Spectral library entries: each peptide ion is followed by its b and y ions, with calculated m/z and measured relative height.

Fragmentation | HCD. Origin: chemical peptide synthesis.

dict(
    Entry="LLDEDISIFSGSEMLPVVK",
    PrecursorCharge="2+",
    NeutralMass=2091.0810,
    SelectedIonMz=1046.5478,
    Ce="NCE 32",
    msms=[(147.113, 40, "y(1)"), (227.175, 160, "b(2)"), (246.181, 170, "y(2)"), (342.202, 170, "b(3)"), (345.250, 30, "y(3)"), (442.302, 999, "y(4)"), (471.245, 60, "b(4)"), (555.386, 120, "y(5)"), (586.272, 300, "b(5)"), (686.427, 70, "y(6)"), (699.356, 40, "b(6)"), (786.388, 60, "b(7)"), (815.470, 40, "y(7)"), (902.502, 40, "y(8)"), (933.464, 20, "y(17)²⁺"), (959.523, 150, "y(9)"), (1046.540, 350, "b(9)"), (1193.623, 450, "y(11)"), (1306.708, 130, "y(12)"), (1393.740, 300, "y(13)"), (1506.824, 50, "y(14)"), (1621.851, 20, "y(15)"), (1865.920, 10, "y(17)")]
)

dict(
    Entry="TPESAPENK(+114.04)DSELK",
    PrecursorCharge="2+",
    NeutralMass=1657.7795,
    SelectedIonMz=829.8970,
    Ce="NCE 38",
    msms=[(147.113, 180, "y(1)"), (199.108, 759, "b(2)"), (260.197, 200, "y(2)"), (328.150, 290, "b(3)"), (415.182, 230, "b(4)"), (476.271, 210, "y(4)"), (486.219, 90, "b(5)"), (583.272, 180, "b(6)"), (587.291, 210, "y(9)²⁺"), (591.298, 130, "y(5)"), (779.373, 60, "y(13)²⁺"), (833.436, 150, "y(6)"), (947.479, 240, "y(7)"), (1076.522, 150, "y(8)"), (1173.575, 999, "y(9)"), (1244.612, 150, "y(10)"), (1331.644, 160, "y(11)"), (1460.686, 50, "y(12)")]
)

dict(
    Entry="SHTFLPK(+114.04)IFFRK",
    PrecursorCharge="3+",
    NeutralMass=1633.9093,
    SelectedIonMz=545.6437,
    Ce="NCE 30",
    msms=[(147.113, 220, "y(1)"), (225.098, 649, "b(2)"), (326.146, 150, "b(3)"), (450.282, 170, "y(3)"), (473.214, 160, "b(4)"), (525.316, 999, "y(7)²⁺"), (581.858, 300, "y(8)²⁺"), (586.298, 380, "b(5)"), (593.324, 120, "b(9)²⁺"), (597.351, 549, "y(4)"), (655.393, 240, "y(9)²⁺"), (705.916, 519, "y(10)²⁺"), (710.435, 490, "y(5)"), (1049.625, 280, "y(7)")]
)

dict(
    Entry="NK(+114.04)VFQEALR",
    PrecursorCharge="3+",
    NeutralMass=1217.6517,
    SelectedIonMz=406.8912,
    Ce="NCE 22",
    msms=[(175.119, 170, "y(1)"), (228.632, 60, "b(3)²⁺"), (288.203, 190, "y(2)"), (302.166, 90, "b(4)²⁺"), (308.674, 60, "y(5)²⁺"), (357.188, 509, "b(2)"), (359.240, 579, "y(3)"), (366.195, 80, "b(5)²⁺"), (382.208, 170, "y(6)²⁺"), (430.717, 30, "b(6)²⁺"), (456.257, 440, "b(3)"), (488.283, 999, "y(4)"), (552.812, 160, "y(8)²⁺"), (603.325, 240, "b(4)"), (616.341, 420, "y(5)"), (731.383, 110, "b(5)"), (763.410, 160, "y(6)"), (860.426, 30, "b(6)")]
)

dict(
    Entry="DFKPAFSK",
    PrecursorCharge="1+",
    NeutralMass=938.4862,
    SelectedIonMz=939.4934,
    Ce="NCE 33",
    msms=[(147.113, 20, "y(1)"), (234.145, 80, "y(2)"), (381.213, 170, "y(3)"), (391.198, 20, "b(3)"), (452.250, 70, "y(4)"), (488.250, 40, "b(4)"), (549.303, 999, "y(5)"), (559.287, 60, "b(5)"), (677.398, 90, "y(6)"), (706.356, 90, "b(6)"), (793.388, 30, "b(7)"), (824.466, 60, "y(7)")]
)

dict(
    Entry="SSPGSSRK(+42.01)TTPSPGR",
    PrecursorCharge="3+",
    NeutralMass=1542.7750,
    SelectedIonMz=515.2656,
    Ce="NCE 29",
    msms=[(175.071, 109, "b(2)"), (257.143, 109, "y(5)²⁺"), (329.193, 36, "y(3)"), (416.225, 36, "y(4)"), (513.278, 345, "y(5)"), (564.810, 36, "y(10)²⁺"), (608.326, 145, "y(11)²⁺"), (614.326, 36, "y(6)"), (636.836, 491, "y(12)²⁺"), (685.363, 999, "y(13)²⁺")]
)

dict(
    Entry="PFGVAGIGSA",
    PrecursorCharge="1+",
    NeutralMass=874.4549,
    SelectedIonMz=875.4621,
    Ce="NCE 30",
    msms=[(234.108, 120, "y(3)"), (245.128, 380, "b(2)"), (302.150, 989, "b(3)"), (401.218, 999, "b(4)"), (404.214, 100, "y(5)"), (472.255, 629, "b(5)"), (475.251, 170, "y(6)"), (529.277, 899, "b(6)"), (631.341, 70, "y(8)"), (642.361, 490, "b(7)"), (699.382, 80, "b(8)")]
)

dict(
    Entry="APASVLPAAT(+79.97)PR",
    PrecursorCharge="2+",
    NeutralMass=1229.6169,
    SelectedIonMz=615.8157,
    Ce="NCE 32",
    msms=[(169.097, 400, "b(2)"), (175.119, 80, "y(1)"), (240.134, 240, "b(3)"), (272.172, 999, "y(2)"), (327.166, 110, "b(4)"), (426.235, 200, "b(5)"), (539.319, 150, "b(6)"), (580.297, 90, "y(11)²⁺"), (692.313, 859, "y(6)"), (707.409, 360, "b(8)"), (805.397, 320, "y(7)"), (904.465, 100, "y(8)"), (991.497, 170, "y(9)"), (1062.534, 220, "y(10)")]
)

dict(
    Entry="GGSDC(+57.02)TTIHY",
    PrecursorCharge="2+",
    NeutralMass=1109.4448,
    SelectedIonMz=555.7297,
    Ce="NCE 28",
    msms=[(115.050, 190, "b(2)"), (182.081, 180, "y(1)"), (202.082, 260, "b(3)"), (317.109, 220, "b(4)"), (319.140, 889, "y(2)"), (397.679, 260, "y(6)²⁺"), (432.224, 240, "y(3)"), (455.192, 120, "y(7)²⁺"), (477.140, 100, "b(5)"), (498.708, 210, "y(8)²⁺"), (527.219, 60, "y(9)²⁺"), (533.272, 549, "y(4)"), (578.188, 20, "b(6)"), (634.320, 999, "y(5)"), (794.350, 949, "y(6)"), (909.377, 529, "y(7)"), (929.378, 40, "b(9)"), (996.409, 170, "y(8)")]
)

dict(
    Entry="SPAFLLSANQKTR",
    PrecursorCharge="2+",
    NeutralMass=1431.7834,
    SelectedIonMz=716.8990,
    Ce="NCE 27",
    msms=[(185.092, 20, "b(2)"), (256.129, 40, "b(3)"), (403.198, 40, "b(4)"), (516.282, 50, "b(5)"), (589.338, 30, "y(10)²⁺"), (624.857, 10, "y(11)²⁺"), (629.366, 30, "b(6)"), (646.363, 20, "y(5)"), (673.383, 20, "y(12)²⁺"), (716.398, 539, "b(7)"), (717.400, 999, "y(6)"), (804.432, 110, "y(7)"), (917.516, 100, "y(8)"), (1030.600, 60, "y(9)"), (1177.669, 20, "y(10)"), (1248.706, 10, "y(11)")]
)